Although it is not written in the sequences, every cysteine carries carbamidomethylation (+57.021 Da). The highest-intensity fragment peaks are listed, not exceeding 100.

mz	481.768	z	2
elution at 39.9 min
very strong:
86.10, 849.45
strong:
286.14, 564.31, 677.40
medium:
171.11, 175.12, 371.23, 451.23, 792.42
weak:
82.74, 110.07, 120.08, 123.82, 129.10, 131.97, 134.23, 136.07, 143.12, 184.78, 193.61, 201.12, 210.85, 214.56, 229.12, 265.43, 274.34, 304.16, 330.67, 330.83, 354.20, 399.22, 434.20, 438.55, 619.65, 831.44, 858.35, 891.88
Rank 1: IGDLIFER [confident]
Modified residues: none; Elemental formula: C44H71N11O13; Calculated mass: 961.5233 Da; Matched intensity: 91%; Backbone bonds with an ion: 7 of 7; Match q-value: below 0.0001; Residues the ladder does not order: none
Fragment annotation: 86.10 [imm. L/I], 120.08 [imm. F], 143.12 [a_2], 171.11 [b_2], 175.12 [y_1], 201.12 [int(DL-28)], 229.12 [int(DL)], 286.14 [b_3], 304.16 [y_2], 371.23 [a_4], 399.22 [b_4], 434.20 [y_3-17], 451.23 [y_3], 564.31 [y_4], 677.40 [y_5], 792.42 [y_6], 831.44 [y_7-18], 849.45 [y_7]

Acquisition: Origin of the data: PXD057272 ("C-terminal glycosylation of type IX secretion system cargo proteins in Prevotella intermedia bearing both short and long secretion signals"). Organism(s): Prevotella intermedia ATCC 25611 = DSM 20706. Conditions of this sample: strain: ATCC 25611; medium: brain-heart infusion and tryptic soy broth with hemin, vitamin K and cysteine; time: 24 h growth. Proteins were cut into peptides with trypsin. Instrument | Orbitrap Fusion Lumos.